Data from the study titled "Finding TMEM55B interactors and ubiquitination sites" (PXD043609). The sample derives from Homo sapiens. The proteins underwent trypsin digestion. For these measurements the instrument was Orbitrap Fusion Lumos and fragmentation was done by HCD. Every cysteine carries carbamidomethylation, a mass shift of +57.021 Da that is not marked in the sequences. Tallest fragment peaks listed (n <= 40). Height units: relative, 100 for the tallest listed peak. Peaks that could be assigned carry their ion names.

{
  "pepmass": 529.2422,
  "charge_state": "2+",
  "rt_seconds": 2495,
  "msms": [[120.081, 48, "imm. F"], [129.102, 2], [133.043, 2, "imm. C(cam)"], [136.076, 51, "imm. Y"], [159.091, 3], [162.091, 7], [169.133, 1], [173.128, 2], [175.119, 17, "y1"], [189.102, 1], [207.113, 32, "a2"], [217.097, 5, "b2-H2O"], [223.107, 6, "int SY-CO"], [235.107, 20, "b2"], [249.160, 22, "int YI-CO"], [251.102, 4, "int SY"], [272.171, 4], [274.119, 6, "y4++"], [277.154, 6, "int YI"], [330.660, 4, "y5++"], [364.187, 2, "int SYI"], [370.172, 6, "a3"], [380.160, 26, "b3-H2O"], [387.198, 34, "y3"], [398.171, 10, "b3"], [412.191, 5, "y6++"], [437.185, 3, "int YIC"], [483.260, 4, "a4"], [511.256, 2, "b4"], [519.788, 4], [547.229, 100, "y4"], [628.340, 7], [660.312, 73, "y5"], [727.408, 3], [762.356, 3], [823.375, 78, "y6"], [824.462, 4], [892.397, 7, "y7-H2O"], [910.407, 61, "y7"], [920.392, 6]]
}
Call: FSYICPDR (99%)
Modifications: only the fixed ones | Error: -0.0 ppm | Cleavages seen: 6 of 7 | Protein match: Serine/threonine-protein kinase 11-interacting protein (STK11IP, Q8N1F8) | Species: Homo sapiens | Precursor neutral mass: 1056.470 Da | Order taken from the database: P6-D7